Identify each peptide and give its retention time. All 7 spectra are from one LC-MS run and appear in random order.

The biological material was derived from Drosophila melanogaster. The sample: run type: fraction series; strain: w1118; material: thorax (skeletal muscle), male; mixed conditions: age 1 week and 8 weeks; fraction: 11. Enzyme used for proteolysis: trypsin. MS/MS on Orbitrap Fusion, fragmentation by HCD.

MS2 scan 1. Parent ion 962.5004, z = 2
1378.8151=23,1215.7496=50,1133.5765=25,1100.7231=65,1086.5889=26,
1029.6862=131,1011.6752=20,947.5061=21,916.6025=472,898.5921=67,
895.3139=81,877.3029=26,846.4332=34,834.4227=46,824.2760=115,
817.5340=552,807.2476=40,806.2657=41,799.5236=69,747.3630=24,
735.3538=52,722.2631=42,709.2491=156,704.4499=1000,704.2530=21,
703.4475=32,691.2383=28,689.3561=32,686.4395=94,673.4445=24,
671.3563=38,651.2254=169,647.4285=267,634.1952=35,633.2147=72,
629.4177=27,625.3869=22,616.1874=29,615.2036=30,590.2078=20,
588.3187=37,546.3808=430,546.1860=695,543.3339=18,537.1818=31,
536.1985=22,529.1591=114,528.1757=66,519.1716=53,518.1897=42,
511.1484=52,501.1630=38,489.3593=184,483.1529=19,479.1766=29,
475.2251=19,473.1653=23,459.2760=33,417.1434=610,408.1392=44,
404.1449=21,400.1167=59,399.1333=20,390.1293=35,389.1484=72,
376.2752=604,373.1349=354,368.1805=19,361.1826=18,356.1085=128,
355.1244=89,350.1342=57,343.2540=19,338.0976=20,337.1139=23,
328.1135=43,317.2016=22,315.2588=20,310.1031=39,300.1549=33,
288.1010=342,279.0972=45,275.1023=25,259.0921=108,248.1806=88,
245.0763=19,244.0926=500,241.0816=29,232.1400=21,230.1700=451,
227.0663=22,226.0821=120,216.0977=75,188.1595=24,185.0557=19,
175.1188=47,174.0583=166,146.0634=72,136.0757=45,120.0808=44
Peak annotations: {"136.0757": "imm. Y", "146.0634": "a1", "174.0583": "b1", "216.0977": "internal GTG", "226.0821": "internal NE-H2O", "230.1700": "tag ion", "241.0816": "internal EE-H2O", "244.0926": "internal NE", "259.0921": "internal EE", "279.0972": "internal YD", "288.1010": "b2", "300.1549": "internal DAI", "350.1342": "internal YDA", "355.1244": "internal NEE-H2O", "373.1349": "internal NEE", "376.2752": "y1", "389.1484": "a3", "390.1293": "internal EYD-H2O", "399.1333": "b3-H2O", "400.1167": "b3-NH3", "408.1392": "internal EYD", "417.1434": "b3", "479.1766": "internal EYDA", "489.3593": "y2", "518.1897": "a4", "528.1757": "b4-H2O", "529.1591": "b4-NH3", "536.1985": "internal NEEY", "537.1818": "internal EEYD", "546.1860": "b4", "546.3808": "y3", "629.4177": "y4-H2O", "647.4285": "y4", "686.4395": "y5-H2O", "691.2383": "b5-H2O", "704.4499": "y5", "709.2491": "b5", "799.5236": "y6-H2O", "806.2657": "b6-H2O", "807.2476": "b6-NH3", "817.5340": "y6", "824.2760": "b6", "877.3029": "b7-H2O", "895.3139": "b7", "898.5921": "y7-H2O", "916.6025": "y7", "1011.6752": "y8-H2O", "1029.6862": "y8", "1100.7231": "y9", "1215.7496": "y10", "1378.8151": "y11"}
ID: (+42.01)-MNEEYDAIVLGTGLK(+229.16) (secure)
Recorded at 120.9 min

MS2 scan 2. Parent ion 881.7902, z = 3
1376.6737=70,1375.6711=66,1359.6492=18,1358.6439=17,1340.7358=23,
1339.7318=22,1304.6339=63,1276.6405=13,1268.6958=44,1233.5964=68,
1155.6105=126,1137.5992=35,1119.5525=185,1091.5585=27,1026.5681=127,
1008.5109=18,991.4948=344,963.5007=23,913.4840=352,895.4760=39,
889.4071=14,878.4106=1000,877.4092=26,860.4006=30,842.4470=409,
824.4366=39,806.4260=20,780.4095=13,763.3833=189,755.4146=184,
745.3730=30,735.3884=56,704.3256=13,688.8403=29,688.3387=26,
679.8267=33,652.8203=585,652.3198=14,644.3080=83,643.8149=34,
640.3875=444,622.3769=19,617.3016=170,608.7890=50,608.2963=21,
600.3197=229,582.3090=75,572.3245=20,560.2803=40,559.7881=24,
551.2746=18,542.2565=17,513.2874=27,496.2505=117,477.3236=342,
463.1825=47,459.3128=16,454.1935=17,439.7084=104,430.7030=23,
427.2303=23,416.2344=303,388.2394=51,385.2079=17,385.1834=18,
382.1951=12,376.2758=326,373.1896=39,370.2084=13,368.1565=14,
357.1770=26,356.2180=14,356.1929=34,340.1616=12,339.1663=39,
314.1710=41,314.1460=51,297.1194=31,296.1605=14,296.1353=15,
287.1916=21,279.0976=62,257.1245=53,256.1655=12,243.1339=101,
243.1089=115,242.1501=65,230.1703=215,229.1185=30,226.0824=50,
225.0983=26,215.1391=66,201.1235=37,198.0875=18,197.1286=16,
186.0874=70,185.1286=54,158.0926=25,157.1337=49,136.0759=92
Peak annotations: {"136.0759": "imm. Y", "157.1337": "internal AI-CO", "158.0926": "internal NA-CO", "185.1286": "internal AI", "186.0874": "internal NA", "201.1235": "internal DL-CO", "215.1391": "internal IE-CO", "229.1185": "internal DL", "230.1703": "tag ion", "242.1501": "internal LQ", "243.1089": "internal QN", "243.1339": "internal IE", "256.1655": "internal AAI", "257.1245": "internal NAA", "279.0976": "internal YD", "287.1916": "b1", "296.1605": "internal AIE-H2O", "314.1460": "internal QNA", "314.1710": "internal AIE", "356.1929": "internal LQN", "356.2180": "internal IEI", "357.1770": "internal DLQ", "370.2084": "internal NAAI", "376.2758": "y1", "385.1834": "internal QNAA", "385.2079": "internal AAIE", "388.2394": "a2", "416.2344": "b2", "427.2303": "internal LQNA", "459.3128": "y2-H2O", "463.1825": "internal PSYD", "477.3236": "y2", "513.2874": "b3", "572.3245": "a4", "582.3090": "b4-H2O", "600.3197": "b4", "622.3769": "y3-H2O", "640.3875": "y3", "704.3256": "internal PSYDLQ", "735.3884": "a5", "745.3730": "b5-H2O", "755.4146": "y4", "763.3833": "b5", "824.4366": "y5-H2O", "842.4470": "y5", "860.4006": "b6-H2O", "878.4106": "b6", "895.4760": "y6-H2O", "913.4840": "y6", "963.5007": "a7", "991.4948": "b7", "1026.5681": "y7", "1091.5585": "a8", "1119.5525": "b8", "1137.5992": "y8-H2O", "1155.6105": "y8", "1233.5964": "b9", "1268.6958": "y9", "1276.6405": "a10", "1304.6339": "b10", "1339.7318": "y10", "1340.7358": "y10 13C", "1358.6439": "b11-NH3", "1359.6492": "b11-NH3 13C", "1375.6711": "b11", "1376.6737": "b11 13C"}
ID: (+229.16)-GEPSYDLQNAAIEIASDYTK(+229.16) (secure)
Recorded at 110.6 min

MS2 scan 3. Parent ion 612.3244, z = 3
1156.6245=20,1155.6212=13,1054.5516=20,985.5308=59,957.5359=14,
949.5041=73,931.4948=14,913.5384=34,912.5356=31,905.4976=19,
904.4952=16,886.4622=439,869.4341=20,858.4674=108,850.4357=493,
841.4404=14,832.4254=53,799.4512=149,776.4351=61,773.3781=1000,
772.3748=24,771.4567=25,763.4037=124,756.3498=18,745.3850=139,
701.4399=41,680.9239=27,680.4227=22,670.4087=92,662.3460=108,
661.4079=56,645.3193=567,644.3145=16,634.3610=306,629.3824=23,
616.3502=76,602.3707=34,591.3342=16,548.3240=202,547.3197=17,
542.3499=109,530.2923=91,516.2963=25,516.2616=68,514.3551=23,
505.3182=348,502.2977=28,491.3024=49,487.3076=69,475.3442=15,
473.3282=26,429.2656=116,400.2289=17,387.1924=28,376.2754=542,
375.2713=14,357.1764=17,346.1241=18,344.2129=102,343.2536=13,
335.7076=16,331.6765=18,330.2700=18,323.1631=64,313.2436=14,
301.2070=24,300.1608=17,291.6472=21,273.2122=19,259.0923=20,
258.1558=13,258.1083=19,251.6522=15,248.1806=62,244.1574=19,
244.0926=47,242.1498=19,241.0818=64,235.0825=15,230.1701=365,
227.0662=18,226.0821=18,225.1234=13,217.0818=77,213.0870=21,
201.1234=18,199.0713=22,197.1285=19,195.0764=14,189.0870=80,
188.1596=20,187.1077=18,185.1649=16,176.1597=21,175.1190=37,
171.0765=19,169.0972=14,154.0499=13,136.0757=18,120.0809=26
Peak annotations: {"169.0972": "internal VS-H2O", "187.1077": "internal VS", "189.0870": "internal SE-CO", "199.0713": "internal SE-H2O", "217.0818": "internal SE", "230.1701": "tag ion", "241.0818": "internal EE-H2O", "242.1498": "internal QL", "244.0926": "internal DQ", "244.1574": "y2-H2O(2+)", "259.0923": "internal EE", "344.2129": "b1", "346.1241": "internal SEE", "357.1764": "internal DQL", "376.2754": "y1", "487.3076": "y2-H2O", "502.2977": "a2", "505.3182": "y2", "530.2923": "b2", "616.3502": "y3-H2O", "634.3610": "y3", "645.3193": "b3", "745.3850": "a4", "756.3498": "b4-NH3", "763.4037": "y4", "773.3781": "b4", "832.4254": "y5-H2O", "850.4357": "y5", "858.4674": "a5", "869.4341": "b5-NH3", "886.4622": "b5", "931.4948": "y6-H2O", "949.5041": "y6", "957.5359": "a6", "985.5308": "b6", "1054.5516": "b7-H2O"}
ID: (+229.16)-NWDQLVSEEEK(+229.16) (secure)
Recorded at 70.9 min

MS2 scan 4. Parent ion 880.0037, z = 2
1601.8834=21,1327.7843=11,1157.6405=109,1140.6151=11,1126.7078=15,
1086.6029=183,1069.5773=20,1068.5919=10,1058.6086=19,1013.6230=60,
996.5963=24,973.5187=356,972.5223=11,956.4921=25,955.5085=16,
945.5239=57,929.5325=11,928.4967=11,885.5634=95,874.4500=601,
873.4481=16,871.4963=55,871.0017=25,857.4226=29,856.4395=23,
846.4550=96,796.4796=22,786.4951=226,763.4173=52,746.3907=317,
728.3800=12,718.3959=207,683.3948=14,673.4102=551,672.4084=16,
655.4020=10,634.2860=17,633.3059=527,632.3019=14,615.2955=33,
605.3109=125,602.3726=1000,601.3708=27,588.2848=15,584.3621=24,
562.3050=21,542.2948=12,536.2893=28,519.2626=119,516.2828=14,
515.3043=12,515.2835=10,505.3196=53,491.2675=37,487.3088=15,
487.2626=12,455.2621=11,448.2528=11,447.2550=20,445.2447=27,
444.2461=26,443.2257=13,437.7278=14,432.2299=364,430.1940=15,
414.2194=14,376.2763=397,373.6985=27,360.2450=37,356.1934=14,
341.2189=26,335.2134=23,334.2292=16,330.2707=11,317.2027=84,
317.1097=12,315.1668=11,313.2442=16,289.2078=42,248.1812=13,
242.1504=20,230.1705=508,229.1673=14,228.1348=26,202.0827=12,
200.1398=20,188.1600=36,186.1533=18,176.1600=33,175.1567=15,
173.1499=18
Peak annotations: {"200.1398": "internal NI-CO", "202.0827": "internal SN", "228.1348": "internal NI", "230.1705": "tag ion", "242.1504": "internal IQ", "289.2078": "a1", "315.1668": "internal SNI", "317.1097": "internal DSN", "317.2027": "b1", "341.2189": "internal IQV", "356.1934": "internal NIQ", "376.2763": "y1", "414.2194": "b2-H2O", "430.1940": "internal DSNI", "432.2299": "b2", "443.2257": "internal SNIQ", "455.2621": "internal NIQV", "487.3088": "y2-H2O", "491.2675": "a3", "505.3196": "y2", "519.2626": "b3", "584.3621": "y3-H2O", "602.3726": "y3", "605.3109": "a4", "615.2955": "b4-H2O", "633.3059": "b4", "655.4020": "y4-H2O", "673.4102": "y4", "718.3959": "a5", "728.3800": "b5-H2O", "746.3907": "b5", "786.4951": "y5", "846.4550": "a6", "856.4395": "b6-H2O", "857.4226": "b6-NH3", "871.0017": "precursor-H2O(2+)", "871.4963": "precursor-NH3(2+)", "874.4500": "b6", "885.5634": "y6", "945.5239": "a7", "955.5085": "b7-H2O", "956.4921": "b7-NH3", "973.5187": "b7", "996.5963": "y7-NH3", "1013.6230": "y7", "1058.6086": "a8", "1068.5919": "b8-H2O", "1069.5773": "b8-NH3", "1086.6029": "b8", "1126.7078": "y8", "1140.6151": "b9-NH3", "1157.6405": "b9", "1327.7843": "y10"}
ID: (+229.16)-SDSNIQVIAPEK(+229.16) (secure)
Recorded at 52.8 min

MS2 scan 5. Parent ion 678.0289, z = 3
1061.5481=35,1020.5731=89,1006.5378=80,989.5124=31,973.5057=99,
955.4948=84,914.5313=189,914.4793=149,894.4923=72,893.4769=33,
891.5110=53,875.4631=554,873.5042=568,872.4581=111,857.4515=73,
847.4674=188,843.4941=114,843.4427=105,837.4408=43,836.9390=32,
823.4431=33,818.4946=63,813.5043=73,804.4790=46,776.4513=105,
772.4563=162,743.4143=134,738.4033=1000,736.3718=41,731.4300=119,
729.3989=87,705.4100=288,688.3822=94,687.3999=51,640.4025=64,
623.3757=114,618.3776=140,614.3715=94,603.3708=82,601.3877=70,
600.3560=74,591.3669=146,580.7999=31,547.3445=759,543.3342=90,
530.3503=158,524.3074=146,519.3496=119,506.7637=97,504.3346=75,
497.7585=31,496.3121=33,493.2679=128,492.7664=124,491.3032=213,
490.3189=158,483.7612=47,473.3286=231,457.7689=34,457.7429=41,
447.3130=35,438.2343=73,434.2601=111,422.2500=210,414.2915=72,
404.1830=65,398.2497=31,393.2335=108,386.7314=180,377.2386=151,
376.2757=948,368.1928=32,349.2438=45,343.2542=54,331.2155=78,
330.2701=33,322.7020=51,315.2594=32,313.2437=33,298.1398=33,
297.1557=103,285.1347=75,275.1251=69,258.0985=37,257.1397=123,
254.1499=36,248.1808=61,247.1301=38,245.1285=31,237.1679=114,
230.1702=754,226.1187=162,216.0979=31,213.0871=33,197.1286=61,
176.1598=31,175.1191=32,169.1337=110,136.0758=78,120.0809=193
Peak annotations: {"120.0809": "imm. F", "230.1702": "tag ion", "349.2438": "a1", "376.2757": "y1", "377.2386": "b1", "438.2343": "b5(2+)", "491.3032": "y2", "496.3121": "a2", "497.7585": "b6-H2O(2+)", "506.7637": "b6(2+)", "524.3074": "b2", "623.3757": "b3", "738.4033": "b4", "776.4513": "y4", "847.4674": "a5", "857.4515": "b5-H2O", "873.5042": "y5", "875.4631": "b5", "1020.5731": "y6"}
ID: (+229.16)-FFVDHHFPVWDK(+229.16) (probable)
Recorded at 87.7 min

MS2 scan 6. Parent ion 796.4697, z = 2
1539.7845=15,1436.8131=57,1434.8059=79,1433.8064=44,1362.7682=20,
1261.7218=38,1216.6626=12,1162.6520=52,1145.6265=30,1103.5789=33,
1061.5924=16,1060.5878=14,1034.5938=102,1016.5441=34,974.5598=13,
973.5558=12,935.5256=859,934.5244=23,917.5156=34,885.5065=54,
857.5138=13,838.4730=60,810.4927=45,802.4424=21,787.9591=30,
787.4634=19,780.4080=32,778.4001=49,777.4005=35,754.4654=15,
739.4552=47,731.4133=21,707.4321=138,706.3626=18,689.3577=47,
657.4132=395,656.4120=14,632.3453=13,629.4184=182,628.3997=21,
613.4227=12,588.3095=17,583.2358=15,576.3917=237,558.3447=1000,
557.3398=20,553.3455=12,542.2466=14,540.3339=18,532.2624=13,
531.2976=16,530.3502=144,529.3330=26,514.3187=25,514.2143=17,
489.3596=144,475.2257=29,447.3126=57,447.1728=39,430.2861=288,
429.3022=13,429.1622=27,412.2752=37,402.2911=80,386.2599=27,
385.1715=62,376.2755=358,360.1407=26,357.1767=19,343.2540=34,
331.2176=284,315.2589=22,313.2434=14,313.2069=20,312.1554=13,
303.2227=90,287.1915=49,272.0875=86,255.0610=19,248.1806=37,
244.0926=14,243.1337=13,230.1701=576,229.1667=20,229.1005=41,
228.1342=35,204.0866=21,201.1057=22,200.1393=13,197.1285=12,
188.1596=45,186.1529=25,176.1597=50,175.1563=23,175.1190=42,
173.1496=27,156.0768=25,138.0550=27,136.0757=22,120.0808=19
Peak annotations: {"197.1285": "internal VP", "200.1393": "internal VQ-CO", "201.1057": "internal PM-CO", "228.1342": "internal VQ", "229.1005": "internal PM", "230.1701": "tag ion", "303.2227": "a1", "331.2176": "b1", "360.1407": "internal PMM", "376.2755": "y1", "402.2911": "a2", "412.2752": "b2-H2O", "430.2861": "b2", "447.1728": "internal PMMS", "489.3596": "y2", "530.3502": "a3", "540.3339": "b3-H2O", "558.3447": "b3", "576.3917": "y3", "629.4184": "a4", "657.4132": "b4", "707.4321": "y4", "754.4654": "b5", "787.4634": "precursor-H2O(2+)", "787.9591": "precursor-NH3(2+)", "838.4730": "y5", "857.5138": "a6", "885.5065": "b6", "917.5156": "y6-H2O", "935.5256": "y6", "1016.5441": "b7", "1034.5938": "y7", "1103.5789": "b8", "1145.6265": "y8-NH3", "1162.6520": "y8", "1216.6626": "b9", "1261.7218": "y9"}
ID: (+229.16)-TVQVPMMSLK(+229.16) (secure)
Recorded at 89.3 min

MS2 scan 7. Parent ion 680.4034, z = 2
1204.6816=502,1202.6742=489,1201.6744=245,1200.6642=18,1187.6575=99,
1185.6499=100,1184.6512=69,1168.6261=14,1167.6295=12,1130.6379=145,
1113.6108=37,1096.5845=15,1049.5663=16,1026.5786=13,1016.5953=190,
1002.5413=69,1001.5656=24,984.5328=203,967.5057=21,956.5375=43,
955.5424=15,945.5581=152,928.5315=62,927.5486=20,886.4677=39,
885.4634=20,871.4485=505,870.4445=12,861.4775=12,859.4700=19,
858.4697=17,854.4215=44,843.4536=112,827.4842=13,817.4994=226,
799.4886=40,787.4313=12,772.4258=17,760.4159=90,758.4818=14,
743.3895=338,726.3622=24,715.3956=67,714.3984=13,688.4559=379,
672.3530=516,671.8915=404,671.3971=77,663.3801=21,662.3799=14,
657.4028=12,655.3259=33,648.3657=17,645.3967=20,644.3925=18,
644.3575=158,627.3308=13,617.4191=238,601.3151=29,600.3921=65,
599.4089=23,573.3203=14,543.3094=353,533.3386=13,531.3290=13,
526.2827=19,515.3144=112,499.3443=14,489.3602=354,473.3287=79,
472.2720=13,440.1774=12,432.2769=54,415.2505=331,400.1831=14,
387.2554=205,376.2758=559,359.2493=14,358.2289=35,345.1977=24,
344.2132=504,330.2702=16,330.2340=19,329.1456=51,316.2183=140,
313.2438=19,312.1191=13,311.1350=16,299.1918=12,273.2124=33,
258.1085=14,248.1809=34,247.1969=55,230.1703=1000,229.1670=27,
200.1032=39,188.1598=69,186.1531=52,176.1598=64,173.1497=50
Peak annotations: {"200.1032": "internal AQ", "230.1703": "tag ion", "258.1085": "internal QE", "311.1350": "internal AQE-H2O", "316.2183": "a1", "329.1456": "internal AQE", "344.2132": "b1", "359.2493": "y1-NH3", "376.2758": "y1", "387.2554": "a2", "400.1831": "internal AQEA", "415.2505": "b2", "489.3602": "y2", "515.3144": "a3", "526.2827": "b3-NH3", "543.3094": "b3", "599.4089": "y3-H2O", "600.3921": "y3-NH3", "617.4191": "y3", "644.3575": "a4", "655.3259": "b4-NH3", "671.3971": "precursor-H2O(2+)", "671.8915": "precursor-NH3(2+)", "672.3530": "b4", "688.4559": "y4", "715.3956": "a5", "726.3622": "b5-NH3", "743.3895": "b5", "799.4886": "y5-H2O", "817.4994": "y5", "843.4536": "a6", "854.4215": "b6-NH3", "871.4485": "b6", "927.5486": "y6-H2O", "928.5315": "y6-NH3", "945.5581": "y6", "956.5375": "a7", "967.5057": "b7-NH3", "984.5328": "b7", "1016.5953": "y7"}
ID: (+229.16)-NAQEAQLK(+229.16) (secure)
Probable second peptide in the scan: (+229.16)-QNELGNPK(+229.16)/2 at m/z 679.40, with b2 472.2720, y2 473.3287, b3 601.3151, y4 644.3925, b4 714.3984, b6 885.4634
Recorded at 32.0 min